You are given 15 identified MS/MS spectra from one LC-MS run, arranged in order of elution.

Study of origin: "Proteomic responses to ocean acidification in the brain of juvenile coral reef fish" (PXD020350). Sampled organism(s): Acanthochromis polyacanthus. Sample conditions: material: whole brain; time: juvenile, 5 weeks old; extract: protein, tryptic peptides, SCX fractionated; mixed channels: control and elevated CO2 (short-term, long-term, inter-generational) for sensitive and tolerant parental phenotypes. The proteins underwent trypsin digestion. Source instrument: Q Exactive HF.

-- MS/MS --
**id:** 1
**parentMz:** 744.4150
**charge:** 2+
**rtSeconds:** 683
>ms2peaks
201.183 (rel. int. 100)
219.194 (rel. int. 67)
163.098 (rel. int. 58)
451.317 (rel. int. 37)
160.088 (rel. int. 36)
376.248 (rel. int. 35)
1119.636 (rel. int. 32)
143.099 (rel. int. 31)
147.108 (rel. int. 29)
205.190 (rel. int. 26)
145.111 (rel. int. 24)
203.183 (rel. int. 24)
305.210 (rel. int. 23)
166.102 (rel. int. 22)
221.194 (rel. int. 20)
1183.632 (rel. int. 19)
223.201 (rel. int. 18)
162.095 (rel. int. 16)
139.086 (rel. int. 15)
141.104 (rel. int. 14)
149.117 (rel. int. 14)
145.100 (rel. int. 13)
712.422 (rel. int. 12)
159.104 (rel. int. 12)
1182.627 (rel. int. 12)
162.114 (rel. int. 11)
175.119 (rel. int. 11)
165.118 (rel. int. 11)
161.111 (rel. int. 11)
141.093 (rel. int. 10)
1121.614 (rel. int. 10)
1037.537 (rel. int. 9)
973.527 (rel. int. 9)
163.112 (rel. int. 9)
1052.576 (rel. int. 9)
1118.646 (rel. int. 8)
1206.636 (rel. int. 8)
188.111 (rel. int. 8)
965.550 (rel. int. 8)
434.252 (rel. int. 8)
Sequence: [+304.2054]-AM[+15.9949]TAENVK[+304.2054] [90%]
Peak labels: 305.210 = cleaved tag, 376.248 = b1, 451.317 = y1, 712.422 = p-CH4SO++, 965.550 = y6, 973.527 = b7-CH4SO, 1037.537 = b7

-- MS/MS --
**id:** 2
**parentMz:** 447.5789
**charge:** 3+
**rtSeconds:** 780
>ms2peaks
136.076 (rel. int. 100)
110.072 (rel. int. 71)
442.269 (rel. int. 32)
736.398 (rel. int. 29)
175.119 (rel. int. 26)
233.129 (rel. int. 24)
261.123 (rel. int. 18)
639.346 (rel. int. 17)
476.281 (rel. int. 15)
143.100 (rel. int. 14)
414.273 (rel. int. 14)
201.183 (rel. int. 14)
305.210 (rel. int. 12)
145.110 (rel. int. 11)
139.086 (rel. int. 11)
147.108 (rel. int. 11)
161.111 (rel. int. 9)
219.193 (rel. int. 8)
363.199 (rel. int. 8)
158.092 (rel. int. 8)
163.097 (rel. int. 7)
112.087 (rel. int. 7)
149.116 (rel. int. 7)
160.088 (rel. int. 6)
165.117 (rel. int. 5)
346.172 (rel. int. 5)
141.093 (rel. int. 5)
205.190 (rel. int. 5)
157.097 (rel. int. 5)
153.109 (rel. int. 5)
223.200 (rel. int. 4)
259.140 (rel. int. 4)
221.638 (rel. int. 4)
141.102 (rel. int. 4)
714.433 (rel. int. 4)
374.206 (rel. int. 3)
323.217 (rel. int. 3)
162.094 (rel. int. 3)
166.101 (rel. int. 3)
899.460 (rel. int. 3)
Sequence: [+304.2054]-HYPYISTR [99%]
Peak labels: 110.072 = H immonium, 112.087 = R-NH3 immonium, 136.076 = Y immonium, 158.092 = y1-NH3, 175.119 = y1, 221.638 = b1++, 233.129 = int(YP-CO), 259.140 = y2-NH3, 261.123 = int(YP), 305.210 = cleaved tag, 346.172 = y3-NH3, 363.199 = y3, 374.206 = int(PYI), 414.273 = a1, 442.269 = b1, 476.281 = y4, 639.346 = y5, 736.398 = y6, 899.460 = y7

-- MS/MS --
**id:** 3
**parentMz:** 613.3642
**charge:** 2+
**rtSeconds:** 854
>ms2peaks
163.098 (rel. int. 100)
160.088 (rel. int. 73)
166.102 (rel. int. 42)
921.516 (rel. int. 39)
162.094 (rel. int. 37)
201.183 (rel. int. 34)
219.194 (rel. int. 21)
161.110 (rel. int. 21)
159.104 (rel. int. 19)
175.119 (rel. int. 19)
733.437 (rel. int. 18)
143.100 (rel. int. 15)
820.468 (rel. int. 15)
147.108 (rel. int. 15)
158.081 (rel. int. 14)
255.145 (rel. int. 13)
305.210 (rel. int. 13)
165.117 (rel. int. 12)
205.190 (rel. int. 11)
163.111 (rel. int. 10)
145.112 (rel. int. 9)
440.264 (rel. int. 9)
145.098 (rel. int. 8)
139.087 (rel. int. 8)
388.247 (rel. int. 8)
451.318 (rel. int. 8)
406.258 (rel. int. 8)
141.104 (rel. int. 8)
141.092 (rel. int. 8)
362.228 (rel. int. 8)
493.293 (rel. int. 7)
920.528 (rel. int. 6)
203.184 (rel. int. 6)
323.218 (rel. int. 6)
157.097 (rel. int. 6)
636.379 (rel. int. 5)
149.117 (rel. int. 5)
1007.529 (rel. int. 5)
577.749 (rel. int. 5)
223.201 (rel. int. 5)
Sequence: [+304.2054]-TSPPVPAPR [90%]
Peak labels: 175.119 = y1, 255.145 = y2-NH3, 406.258 = b1, 440.264 = y4, 493.293 = b2, 636.379 = y6, 733.437 = y7, 820.468 = y8

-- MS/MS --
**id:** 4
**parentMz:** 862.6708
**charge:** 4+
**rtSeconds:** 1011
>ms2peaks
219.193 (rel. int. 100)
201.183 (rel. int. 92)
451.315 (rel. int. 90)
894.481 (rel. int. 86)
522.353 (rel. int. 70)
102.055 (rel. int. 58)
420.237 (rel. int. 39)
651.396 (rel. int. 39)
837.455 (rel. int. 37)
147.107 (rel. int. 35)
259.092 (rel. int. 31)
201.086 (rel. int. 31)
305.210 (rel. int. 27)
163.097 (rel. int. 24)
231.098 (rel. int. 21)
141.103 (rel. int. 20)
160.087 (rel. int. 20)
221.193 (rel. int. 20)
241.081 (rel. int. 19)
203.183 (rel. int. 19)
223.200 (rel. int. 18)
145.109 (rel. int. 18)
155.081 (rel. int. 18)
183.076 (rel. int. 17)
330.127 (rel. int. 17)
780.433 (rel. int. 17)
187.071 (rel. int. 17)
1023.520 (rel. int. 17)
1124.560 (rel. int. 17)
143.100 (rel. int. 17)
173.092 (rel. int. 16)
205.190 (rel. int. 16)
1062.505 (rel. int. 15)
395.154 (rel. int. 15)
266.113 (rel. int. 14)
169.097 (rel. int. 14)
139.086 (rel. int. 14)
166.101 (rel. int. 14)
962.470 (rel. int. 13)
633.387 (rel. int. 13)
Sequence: [+304.2054]-DGEEEK[+304.2054]EGDSPAAAEEATEGGEEAK[+304.2054] [90%]
Peak labels: 102.055 = E immonium, 305.210 = cleaved tag, 330.127 = int(AEE), 420.237 = b1, 451.315 = y1, 522.353 = y2, 633.387 = y3-H2O, 651.396 = y3, 780.433 = y4, 837.455 = y5, 894.481 = y6, 962.470 = b13++, 1023.520 = y7, 1062.505 = b15++, 1124.560 = y8

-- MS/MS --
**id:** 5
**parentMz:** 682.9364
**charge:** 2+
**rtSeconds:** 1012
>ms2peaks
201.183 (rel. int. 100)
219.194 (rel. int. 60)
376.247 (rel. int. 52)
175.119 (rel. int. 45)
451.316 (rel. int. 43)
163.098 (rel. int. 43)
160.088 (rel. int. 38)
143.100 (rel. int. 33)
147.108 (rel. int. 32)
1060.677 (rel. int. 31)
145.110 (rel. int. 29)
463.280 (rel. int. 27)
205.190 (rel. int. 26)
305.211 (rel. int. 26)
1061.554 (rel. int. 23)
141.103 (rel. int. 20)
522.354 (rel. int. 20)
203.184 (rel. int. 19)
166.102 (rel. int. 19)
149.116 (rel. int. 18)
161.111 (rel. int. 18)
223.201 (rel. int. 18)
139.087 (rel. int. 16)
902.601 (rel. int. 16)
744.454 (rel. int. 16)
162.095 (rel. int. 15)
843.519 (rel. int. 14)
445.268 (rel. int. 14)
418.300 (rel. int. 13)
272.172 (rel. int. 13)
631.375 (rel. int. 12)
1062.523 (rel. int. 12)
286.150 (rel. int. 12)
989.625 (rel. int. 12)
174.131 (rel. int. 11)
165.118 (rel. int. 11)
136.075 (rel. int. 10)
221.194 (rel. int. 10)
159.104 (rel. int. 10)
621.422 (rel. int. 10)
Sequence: [+304.2054]-ASPALVAK[+304.2054] [99%]
Peak labels: 305.211 = cleaved tag, 376.247 = b1, 445.268 = b2-H2O, 451.316 = y1, 463.280 = b2, 522.354 = y2, 621.422 = y3, 631.375 = b4, 744.454 = b5, 843.519 = b6, 902.601 = y6, 989.625 = y7

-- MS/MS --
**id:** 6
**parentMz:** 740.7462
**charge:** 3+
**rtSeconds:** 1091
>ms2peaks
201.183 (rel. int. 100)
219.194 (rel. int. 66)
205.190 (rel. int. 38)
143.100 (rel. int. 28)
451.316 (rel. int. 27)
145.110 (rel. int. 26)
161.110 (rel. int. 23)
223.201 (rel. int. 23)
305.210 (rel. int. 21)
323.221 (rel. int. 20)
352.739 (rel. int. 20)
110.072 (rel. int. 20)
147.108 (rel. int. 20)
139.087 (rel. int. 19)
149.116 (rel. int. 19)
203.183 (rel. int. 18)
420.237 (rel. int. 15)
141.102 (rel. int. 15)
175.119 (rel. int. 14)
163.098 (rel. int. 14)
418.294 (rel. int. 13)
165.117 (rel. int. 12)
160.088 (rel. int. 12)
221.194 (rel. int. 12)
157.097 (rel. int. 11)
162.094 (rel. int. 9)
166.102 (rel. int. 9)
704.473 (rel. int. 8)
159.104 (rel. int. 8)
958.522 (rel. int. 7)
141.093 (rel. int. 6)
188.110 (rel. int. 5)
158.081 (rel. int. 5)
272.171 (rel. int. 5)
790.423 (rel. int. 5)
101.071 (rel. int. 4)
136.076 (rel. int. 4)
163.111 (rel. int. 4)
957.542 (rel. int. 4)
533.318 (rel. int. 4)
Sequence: [+304.2054]-DLQEMK[+304.2054]EESAK[+304.2054] [90%]
Peak labels: 101.071 = Q immonium, 305.210 = cleaved tag, 420.237 = b1, 451.316 = y1, 533.318 = b2, 790.423 = b4

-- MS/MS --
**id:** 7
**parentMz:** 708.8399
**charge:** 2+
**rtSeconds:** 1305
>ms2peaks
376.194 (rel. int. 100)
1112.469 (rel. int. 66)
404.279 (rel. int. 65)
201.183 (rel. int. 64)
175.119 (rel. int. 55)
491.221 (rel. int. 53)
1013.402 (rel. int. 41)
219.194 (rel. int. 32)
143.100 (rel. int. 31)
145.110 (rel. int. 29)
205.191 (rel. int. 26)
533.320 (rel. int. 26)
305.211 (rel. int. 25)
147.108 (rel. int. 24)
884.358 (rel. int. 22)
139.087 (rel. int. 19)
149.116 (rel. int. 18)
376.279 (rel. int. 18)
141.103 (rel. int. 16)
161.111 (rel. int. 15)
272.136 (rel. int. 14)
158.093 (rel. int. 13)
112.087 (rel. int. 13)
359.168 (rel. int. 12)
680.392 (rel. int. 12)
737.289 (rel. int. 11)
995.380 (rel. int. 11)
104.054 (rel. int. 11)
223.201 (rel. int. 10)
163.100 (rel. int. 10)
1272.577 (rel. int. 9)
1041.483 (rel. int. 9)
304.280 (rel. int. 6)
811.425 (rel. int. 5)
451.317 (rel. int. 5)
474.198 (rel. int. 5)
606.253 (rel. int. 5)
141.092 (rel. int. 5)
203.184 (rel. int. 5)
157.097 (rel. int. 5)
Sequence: [+304.2054]-VEFMDDSNR [99%]
Peak labels: 104.054 = M immonium, 112.087 = R-NH3 immonium, 158.093 = y1-NH3, 175.119 = y1, 272.136 = y2-NH3, 305.211 = cleaved tag, 359.168 = y3-NH3, 376.194 = y3, 404.279 = b1, 474.198 = y4-NH3, 491.221 = y4, 533.320 = b2, 606.253 = y5, 680.392 = b3, 737.289 = y6, 811.425 = b4, 884.358 = y7, 995.380 = y8-H2O, 1013.402 = y8, 1041.483 = b6

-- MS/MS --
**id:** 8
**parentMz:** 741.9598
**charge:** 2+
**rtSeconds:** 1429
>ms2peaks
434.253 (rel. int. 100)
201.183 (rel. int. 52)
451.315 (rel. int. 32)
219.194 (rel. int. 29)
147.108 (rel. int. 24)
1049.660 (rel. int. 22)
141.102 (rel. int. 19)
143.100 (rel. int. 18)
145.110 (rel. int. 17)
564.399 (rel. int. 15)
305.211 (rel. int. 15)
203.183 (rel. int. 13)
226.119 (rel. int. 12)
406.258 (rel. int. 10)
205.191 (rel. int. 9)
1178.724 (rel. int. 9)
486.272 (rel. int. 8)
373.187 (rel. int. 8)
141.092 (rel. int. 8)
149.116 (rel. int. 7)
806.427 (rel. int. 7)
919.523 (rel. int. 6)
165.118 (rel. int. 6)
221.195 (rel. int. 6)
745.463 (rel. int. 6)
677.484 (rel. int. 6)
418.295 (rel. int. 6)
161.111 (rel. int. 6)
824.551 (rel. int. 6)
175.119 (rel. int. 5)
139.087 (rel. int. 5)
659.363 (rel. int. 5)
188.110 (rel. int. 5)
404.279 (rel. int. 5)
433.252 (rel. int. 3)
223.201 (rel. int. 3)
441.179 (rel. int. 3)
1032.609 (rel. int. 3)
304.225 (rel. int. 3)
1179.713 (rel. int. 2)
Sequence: [+304.2054]-EPQFIIK[+304.2054] [99%]
Peak labels: 226.119 = int(PQ), 305.211 = cleaved tag, 373.187 = int(PQF), 406.258 = a1, 434.253 = b1, 451.315 = y1, 486.272 = int(PQFI), 564.399 = y2, 659.363 = b3, 677.484 = y3, 806.427 = b4, 824.551 = y4, 919.523 = b5, 1049.660 = y6

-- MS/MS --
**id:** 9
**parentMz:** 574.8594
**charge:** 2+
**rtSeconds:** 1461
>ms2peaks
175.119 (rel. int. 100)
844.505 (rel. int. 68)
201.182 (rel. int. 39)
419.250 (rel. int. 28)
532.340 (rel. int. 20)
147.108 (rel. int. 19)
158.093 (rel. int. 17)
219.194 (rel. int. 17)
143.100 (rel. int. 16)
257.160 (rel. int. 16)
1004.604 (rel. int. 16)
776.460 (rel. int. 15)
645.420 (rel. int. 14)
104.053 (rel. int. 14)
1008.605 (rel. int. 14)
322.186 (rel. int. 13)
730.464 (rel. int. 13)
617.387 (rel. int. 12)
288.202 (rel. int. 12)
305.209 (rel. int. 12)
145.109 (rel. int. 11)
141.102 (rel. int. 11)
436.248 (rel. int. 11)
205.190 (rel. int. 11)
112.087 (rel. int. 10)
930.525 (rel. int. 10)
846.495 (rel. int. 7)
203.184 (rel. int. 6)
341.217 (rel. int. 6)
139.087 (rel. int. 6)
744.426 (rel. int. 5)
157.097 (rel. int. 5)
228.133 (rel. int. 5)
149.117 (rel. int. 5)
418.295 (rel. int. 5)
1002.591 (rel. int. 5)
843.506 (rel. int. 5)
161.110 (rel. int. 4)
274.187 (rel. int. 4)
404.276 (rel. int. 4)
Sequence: [+304.2054]-NLIMVVR [99%]
Peak labels: 104.053 = M immonium, 112.087 = R-NH3 immonium, 158.093 = y1-NH3, 175.119 = y1, 257.160 = y2-NH3, 274.187 = y2, 419.250 = b1, 532.340 = b2, 617.387 = y5, 645.420 = b3, 730.464 = y6, 776.460 = b4

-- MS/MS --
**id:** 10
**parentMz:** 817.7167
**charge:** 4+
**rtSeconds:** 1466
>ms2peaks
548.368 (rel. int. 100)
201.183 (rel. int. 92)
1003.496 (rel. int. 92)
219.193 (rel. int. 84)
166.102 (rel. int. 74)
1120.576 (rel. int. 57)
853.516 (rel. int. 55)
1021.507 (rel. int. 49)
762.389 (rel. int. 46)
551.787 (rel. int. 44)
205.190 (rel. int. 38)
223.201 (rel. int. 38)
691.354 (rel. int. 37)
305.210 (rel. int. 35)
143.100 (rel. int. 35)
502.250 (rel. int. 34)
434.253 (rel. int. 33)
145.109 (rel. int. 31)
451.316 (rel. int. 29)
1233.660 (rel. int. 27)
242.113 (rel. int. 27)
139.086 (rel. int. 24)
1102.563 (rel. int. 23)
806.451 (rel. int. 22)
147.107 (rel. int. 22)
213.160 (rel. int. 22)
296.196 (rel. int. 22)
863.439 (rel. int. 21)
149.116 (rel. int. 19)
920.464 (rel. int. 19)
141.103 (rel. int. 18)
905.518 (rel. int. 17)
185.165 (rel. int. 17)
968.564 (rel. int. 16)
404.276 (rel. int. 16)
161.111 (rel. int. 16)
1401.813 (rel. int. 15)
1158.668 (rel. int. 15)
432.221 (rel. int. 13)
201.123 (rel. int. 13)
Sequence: [+304.2054]-EAGEATGTVLVTEPATVK[+304.2054]VEEPK[+304.2054] [99%]
Peak labels: 185.165 = int(VL-CO), 201.123 = int(TV), 213.160 = int(VL), 305.210 = cleaved tag, 434.253 = b1, 451.316 = y1, 548.368 = y2, 691.354 = b4, 762.389 = b5, 806.451 = y4, 853.516 = y10++, 863.439 = b6, 905.518 = y5, 920.464 = b7, 968.564 = y12++, 1003.496 = b8-H2O, 1021.507 = b8, 1102.563 = b9-H2O, 1120.576 = b9, 1233.660 = b10

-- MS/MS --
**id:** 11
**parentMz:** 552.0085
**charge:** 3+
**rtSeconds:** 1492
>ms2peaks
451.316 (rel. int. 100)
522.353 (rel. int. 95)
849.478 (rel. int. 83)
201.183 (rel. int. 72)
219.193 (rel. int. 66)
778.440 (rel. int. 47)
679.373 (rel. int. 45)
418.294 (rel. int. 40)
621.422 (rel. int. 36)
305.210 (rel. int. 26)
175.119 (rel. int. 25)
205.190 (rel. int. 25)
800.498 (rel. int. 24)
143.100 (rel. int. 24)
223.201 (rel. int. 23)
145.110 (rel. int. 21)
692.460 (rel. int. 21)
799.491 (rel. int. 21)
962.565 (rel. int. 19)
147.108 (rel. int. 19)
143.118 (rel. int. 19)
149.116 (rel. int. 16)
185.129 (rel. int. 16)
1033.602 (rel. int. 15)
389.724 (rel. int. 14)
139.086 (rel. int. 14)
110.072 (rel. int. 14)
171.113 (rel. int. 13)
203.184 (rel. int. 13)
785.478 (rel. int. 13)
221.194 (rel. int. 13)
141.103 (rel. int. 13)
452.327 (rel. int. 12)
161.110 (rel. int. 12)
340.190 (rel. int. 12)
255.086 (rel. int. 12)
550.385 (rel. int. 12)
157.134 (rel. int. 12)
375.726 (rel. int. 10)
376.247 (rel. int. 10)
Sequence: [+304.2054]-IM[+15.9949]GGVALAVAK[+304.2054] [99%]
Peak labels: 143.118 = int(VA-CO), 157.134 = int(AL-CO), 171.113 = int(VA), 185.129 = int(AL), 305.210 = cleaved tag, 418.294 = b1, 451.316 = y1, 522.353 = y2, 621.422 = y3, 679.373 = b4, 692.460 = y4, 778.440 = b5, 785.478 = b6-CH4SO, 849.478 = b6, 962.565 = b7, 1033.602 = b8

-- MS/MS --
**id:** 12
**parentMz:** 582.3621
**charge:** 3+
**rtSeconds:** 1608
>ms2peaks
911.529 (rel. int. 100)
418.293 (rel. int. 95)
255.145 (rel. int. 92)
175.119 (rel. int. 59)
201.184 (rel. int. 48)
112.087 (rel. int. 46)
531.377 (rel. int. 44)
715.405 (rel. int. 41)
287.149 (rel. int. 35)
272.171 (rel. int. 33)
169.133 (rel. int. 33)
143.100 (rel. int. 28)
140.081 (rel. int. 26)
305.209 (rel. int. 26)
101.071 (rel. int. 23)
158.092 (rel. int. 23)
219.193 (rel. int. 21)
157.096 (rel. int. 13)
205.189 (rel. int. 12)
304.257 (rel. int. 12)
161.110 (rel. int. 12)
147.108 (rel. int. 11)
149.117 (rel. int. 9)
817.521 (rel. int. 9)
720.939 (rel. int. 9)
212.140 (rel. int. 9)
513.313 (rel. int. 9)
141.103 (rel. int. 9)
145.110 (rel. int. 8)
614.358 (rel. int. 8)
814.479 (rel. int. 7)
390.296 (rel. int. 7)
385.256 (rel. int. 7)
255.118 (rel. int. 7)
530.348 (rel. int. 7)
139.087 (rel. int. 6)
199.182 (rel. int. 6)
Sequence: [+304.2054]-ILFRPVTTQLPR [99%]
Peak labels: 101.071 = Q immonium, 112.087 = R-NH3 immonium, 158.092 = y1-NH3, 175.119 = y1, 255.145 = y2-NH3, 272.171 = y2, 305.209 = cleaved tag, 385.256 = y3, 390.296 = a1, 418.293 = b1, 513.313 = y4, 531.377 = b2, 614.358 = y5, 715.405 = y6, 814.479 = y7, 817.521 = b4-NH3, 911.529 = y8

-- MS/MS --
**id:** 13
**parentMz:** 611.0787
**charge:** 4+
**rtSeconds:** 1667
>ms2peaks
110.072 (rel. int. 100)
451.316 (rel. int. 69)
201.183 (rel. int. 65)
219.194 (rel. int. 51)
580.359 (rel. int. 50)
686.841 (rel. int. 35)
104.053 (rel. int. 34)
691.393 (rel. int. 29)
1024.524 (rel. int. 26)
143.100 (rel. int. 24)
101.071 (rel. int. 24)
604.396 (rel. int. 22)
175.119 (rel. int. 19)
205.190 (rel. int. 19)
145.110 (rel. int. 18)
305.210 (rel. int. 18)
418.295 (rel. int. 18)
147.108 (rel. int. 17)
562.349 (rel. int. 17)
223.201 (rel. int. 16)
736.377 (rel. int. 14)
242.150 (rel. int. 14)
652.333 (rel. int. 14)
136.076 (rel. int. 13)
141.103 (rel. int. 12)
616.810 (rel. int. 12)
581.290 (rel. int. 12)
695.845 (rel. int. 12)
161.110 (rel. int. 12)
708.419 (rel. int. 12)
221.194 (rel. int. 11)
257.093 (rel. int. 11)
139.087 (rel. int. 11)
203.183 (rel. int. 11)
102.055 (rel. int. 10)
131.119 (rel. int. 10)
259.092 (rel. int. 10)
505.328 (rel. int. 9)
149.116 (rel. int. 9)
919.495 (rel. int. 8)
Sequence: [+304.2054]-LQEGYEHAASVMLQEK[+304.2054] [99%]
Peak labels: 101.071 = Q immonium, 102.055 = E immonium, 104.053 = M immonium, 110.072 = H immonium, 136.076 = Y immonium, 242.150 = int(LQ), 305.210 = cleaved tag, 418.295 = b1, 451.316 = y1, 562.349 = y2-H2O, 580.359 = y2, 581.290 = b7++, 616.810 = b8++, 652.333 = b9++, 686.841 = b10-H2O++, 691.393 = y3-NH3, 695.845 = b10++, 708.419 = y3, 736.377 = b11-H2O++, 1024.524 = b6

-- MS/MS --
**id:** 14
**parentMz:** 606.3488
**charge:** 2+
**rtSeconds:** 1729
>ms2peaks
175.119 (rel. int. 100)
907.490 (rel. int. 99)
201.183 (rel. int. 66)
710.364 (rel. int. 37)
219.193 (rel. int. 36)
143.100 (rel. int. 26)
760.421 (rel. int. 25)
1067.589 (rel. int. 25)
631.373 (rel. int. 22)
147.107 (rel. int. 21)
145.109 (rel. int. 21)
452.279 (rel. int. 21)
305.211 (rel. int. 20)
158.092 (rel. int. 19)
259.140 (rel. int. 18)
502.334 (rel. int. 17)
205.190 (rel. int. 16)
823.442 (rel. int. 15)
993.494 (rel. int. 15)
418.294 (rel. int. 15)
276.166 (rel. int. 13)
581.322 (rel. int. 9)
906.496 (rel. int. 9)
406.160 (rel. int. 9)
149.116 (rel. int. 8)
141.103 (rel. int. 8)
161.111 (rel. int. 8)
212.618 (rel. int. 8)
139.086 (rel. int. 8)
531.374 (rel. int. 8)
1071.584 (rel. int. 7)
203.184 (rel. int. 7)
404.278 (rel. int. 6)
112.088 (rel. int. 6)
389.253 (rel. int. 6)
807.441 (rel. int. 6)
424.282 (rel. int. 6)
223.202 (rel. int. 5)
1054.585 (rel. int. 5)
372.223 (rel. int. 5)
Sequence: [+304.2054]-FEEILTR [99%]
Peak labels: 112.088 = R-NH3 immonium, 158.092 = y1-NH3, 175.119 = y1, 259.140 = y2-NH3, 276.166 = y2, 305.211 = cleaved tag, 372.223 = y3-NH3, 389.253 = y3, 424.282 = a1, 452.279 = b1, 502.334 = y4, 581.322 = b2, 631.373 = y5, 710.364 = b3, 760.421 = y6, 823.442 = b4

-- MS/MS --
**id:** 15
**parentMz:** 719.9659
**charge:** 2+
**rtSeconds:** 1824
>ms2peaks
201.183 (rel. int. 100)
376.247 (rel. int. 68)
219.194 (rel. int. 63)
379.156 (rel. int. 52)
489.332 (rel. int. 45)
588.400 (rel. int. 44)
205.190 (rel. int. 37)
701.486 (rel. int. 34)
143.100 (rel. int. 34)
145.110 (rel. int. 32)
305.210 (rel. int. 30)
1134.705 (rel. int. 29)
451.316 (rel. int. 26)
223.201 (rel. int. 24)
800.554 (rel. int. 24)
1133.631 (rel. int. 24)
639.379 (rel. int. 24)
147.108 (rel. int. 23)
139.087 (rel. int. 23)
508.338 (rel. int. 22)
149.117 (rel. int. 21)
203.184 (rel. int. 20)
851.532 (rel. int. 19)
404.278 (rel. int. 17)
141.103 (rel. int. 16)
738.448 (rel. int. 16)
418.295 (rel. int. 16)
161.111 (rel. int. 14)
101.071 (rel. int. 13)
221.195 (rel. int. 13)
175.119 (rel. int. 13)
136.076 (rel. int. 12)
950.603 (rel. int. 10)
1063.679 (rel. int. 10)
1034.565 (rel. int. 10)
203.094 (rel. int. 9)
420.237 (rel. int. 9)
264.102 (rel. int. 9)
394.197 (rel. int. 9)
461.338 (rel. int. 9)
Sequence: [+304.2054]-VALLVMGK[+304.2054] [99%]
Peak labels: 305.210 = cleaved tag, 404.278 = b1, 451.316 = y1, 508.338 = y2, 588.400 = b3, 639.379 = y3, 701.486 = b4, 738.448 = y4, 800.554 = b5, 851.532 = y5